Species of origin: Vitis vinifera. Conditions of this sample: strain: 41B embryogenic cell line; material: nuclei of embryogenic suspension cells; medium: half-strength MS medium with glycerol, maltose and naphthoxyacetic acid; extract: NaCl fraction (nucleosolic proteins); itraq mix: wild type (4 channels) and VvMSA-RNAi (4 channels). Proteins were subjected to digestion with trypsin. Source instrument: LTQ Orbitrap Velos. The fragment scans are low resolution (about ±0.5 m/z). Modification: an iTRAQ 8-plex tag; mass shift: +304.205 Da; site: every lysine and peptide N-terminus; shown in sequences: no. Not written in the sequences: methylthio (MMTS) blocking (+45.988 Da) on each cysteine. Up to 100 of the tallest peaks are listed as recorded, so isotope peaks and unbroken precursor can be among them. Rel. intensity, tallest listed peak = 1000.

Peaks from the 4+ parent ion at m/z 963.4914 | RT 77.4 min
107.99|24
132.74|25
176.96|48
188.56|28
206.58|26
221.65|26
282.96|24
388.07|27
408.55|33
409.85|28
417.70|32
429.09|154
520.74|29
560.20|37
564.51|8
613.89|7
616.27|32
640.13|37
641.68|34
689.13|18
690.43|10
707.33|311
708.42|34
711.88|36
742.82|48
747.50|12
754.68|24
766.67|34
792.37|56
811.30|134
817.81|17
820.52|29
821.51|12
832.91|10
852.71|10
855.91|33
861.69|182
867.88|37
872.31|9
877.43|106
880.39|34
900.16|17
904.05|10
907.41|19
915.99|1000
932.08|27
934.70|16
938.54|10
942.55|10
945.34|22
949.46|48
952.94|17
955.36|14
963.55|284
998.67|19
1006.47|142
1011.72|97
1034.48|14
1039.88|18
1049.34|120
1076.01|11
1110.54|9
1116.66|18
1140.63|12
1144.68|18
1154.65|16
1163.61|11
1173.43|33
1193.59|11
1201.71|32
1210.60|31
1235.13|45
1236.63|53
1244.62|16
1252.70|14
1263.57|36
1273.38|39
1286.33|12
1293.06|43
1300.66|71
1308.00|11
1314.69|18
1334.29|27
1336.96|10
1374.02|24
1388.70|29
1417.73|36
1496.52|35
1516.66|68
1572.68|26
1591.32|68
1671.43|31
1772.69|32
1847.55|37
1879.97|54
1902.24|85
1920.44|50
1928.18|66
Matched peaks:
| m/z | ion |
|---|---|
| 707.33 | y_6 |
| 708.42 | y_6 isotope |
| 811.30 | b_13++ |
| 820.52 | y_7 |
| 821.51 | y_7 isotope |
| 877.43 | y_8 |
| 915.99 | b_15++ |
| 1006.47 | y_9 |
| 1374.02 | b_24++ |
| 1928.18 | b_16 |
Ranked matches:
1. SQSLGFSGGRPELPLPPDASSTLFVEGLPANCTR (confidence 90%)
Chemical formula: C161[13C]7H268N45[15N]O53S2
Theoretical neutral mass: 3849.9336 Da
Bond coverage: 8 of 33
Precursor neutral mass: 3849.936 Da